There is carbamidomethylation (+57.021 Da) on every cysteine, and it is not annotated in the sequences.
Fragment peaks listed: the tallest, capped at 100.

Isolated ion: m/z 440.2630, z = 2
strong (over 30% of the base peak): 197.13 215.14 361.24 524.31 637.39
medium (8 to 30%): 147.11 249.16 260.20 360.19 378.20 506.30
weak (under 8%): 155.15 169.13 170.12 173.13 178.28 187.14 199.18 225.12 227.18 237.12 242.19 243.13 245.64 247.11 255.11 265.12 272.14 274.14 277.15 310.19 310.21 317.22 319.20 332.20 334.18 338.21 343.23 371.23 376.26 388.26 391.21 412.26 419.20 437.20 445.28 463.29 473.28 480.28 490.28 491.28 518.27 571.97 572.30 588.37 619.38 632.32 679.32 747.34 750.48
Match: EIIYTLK
Conf.: confident, 99%
Calculated monoisotopic mass: 878.5113 Da
Bond coverage: 6 of 6
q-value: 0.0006
Neutral mass: 878.511 Da
Fragment assignments: y(1) (147.11); y(2) (260.20); y(3) (361.24); y(4) (524.31); y(5) (637.39); y(5) 2+ (319.20); y(6) (750.48); b(2) (243.13); y(2)-H2O (242.19); y(3)-H2O (343.23); y(4)-H2O (506.30); y(5)-H2O (619.38); y(5)-H2O 2+ (310.19); b(2)-H2O (225.12); b(3)-H2O (338.21); a(2) (215.14); II-CO internal (199.18); II internal (227.18); YT-CO internal (237.12); YT-H2O internal (247.11); IY-CO internal (249.16); YT internal (265.12); IY internal (277.15); IYT-H2O internal (360.19); IYT internal (378.20); IIYT internal (491.28)

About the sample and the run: Species in the dataset: Homo sapiens and Mus musculus. Proteins were digested with trypsin. Run on Orbitrap Fusion Lumos, fragmented with HCD.